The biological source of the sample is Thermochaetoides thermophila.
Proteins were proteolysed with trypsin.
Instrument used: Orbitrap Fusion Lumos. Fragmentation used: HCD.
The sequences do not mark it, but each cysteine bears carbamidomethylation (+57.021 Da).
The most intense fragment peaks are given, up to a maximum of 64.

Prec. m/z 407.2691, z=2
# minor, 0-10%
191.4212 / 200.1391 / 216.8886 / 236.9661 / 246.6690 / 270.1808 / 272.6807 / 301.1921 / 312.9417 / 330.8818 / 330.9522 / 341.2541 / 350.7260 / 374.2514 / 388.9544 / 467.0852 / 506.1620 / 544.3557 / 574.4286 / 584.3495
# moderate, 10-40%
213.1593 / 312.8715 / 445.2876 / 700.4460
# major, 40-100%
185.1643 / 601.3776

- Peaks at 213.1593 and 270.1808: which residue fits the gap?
  Gap of 57.0215 observed, consistent with residue mass 57.0215 for glycine (G).

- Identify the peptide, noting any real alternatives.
  LVGVAAKR
Certainty: 99%
Lower-ranked matches: n/a

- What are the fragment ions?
    601.3776 y6+
  185.1643 a2+
  445.2876 y4+
  700.4460 y7+
  213.1593 b2+
  301.1921 y6++
  350.7260 y7++
  270.1808 b3+
  544.3557 y5+
  584.3495 y6-NH3+
  374.2514 y3+
  272.6807 y5++
  200.1391 internal AK

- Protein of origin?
  Iron-sulfur cluster biogenesis chaperone, mitochondrial (CTHT_0033740, G0S5V3, Chaetomium thermophilum), residues 88 to 95.

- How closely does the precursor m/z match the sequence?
  The error is +0.5 ppm relative to the theoretical m/z of 407.2689.